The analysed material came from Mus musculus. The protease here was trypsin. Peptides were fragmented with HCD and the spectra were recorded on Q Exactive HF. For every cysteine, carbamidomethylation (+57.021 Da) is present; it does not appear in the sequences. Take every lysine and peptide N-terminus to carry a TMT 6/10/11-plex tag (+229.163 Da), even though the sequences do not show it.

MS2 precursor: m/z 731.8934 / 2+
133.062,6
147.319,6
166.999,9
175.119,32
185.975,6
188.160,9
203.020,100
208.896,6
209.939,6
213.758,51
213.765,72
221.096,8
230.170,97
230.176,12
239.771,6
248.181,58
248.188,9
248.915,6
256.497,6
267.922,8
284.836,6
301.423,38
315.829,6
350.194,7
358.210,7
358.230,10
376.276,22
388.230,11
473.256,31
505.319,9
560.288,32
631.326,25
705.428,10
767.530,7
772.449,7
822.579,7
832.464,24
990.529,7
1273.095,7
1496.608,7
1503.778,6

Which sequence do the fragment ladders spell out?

The precursor at m/z 731.8934, charge 2+, has a neutral mass of 1461.772 Da.

y ladder, read from the C-terminal end, beginning with water plus a proton (19.018):
y1 376.276: +357.258 = K(+229.16)
y2 505.319: +129.043 = E
y? 832.464: +327.145 = a stretch that the mass alone does not identify
y? 990.529: +158.065 = a gap that may be A + S, or G + T (this step gives no order)
Step from the final y ion to the whole peptide (MH+): 472.25 = a gap that may be D + Q, or E + N, or G + W, after taking off the terminal +229.16 (this step gives no order)

For the b series, read from the N-terminus and start from a proton (1.007):
b1 358.230: +357.223 = Q with the terminal +229.16
b2 473.256: +115.026 = D
b3 560.288: +87.032 = S
b4 631.326: +71.038 = A

The steps fix QDSA[327.145]EK, where a mass stands for residues that they leave open.

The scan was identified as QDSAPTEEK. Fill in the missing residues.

327.145 Da is PTE, whose residues add up to 327.143.
Calculated mass 1461.772 Da; observed 1461.772 Da.

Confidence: 0.99
Matched peaks: 230.170 = intact tag, 560.288 = b3, 473.256 = b2, 631.326 = b4, 832.464 = y5, 376.276 = y1, 358.230 = b1, 505.319 = y2, 990.529 = y7